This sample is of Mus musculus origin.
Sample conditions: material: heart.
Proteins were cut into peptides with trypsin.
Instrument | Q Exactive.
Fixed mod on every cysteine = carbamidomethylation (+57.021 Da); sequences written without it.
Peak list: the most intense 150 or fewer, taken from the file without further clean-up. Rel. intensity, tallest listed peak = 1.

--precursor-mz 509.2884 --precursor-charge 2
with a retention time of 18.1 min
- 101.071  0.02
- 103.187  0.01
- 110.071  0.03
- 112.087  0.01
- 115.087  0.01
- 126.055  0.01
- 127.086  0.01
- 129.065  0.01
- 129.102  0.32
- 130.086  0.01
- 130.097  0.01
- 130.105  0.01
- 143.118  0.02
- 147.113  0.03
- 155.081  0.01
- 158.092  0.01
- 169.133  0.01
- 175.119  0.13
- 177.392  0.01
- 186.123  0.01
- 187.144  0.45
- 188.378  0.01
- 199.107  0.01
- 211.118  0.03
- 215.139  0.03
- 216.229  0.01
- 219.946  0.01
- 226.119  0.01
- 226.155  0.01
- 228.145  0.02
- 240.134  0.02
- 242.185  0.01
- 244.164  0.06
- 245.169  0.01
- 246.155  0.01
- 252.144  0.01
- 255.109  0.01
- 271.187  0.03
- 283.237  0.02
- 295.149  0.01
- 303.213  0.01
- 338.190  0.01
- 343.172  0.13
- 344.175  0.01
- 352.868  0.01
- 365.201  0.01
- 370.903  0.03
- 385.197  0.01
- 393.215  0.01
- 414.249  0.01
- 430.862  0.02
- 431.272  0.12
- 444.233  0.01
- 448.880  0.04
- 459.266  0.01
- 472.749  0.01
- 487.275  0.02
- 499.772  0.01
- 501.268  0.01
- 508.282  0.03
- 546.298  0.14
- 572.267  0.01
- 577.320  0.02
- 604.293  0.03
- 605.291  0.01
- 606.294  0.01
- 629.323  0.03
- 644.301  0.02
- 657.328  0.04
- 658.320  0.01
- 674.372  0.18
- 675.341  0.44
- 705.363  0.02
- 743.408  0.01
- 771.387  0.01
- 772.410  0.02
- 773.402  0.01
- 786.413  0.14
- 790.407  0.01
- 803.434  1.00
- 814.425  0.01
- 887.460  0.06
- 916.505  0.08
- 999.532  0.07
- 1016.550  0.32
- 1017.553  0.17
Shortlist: {"TIKEDQKR": "firm"}
Modified residues: none
Chemical formula: C42H76N14O15
Mass error: +0.8 ppm
Bond coverage: 6 of 7
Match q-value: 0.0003
From protein: Apoptosis-inducing factor 1, mitochondrial (Aifm1, Q9Z0X1)
Location: 86-93
Peak labels: imm(Q) = 101.071; imm(R-NH3) = 112.087; y1-NH3 = 158.092; y1 = 175.119; a2 = 187.144; b2 = 215.139; internal-IK = 242.185; y2 = 303.213; y6-H2O(2+) = 393.215; y3-NH3 = 414.249; y3 = 431.272; y4 = 546.298; y5-H2O = 657.328; y5-NH3 = 658.320; y5 = 675.341; y6-NH3 = 786.413; y6 = 803.434
Another precursor seems to contribute: ARDPPPAHR (2+), giving b2 = 228.145; b3 = 343.172; y5 = 577.320; y6 = 674.372; b7 = 705.363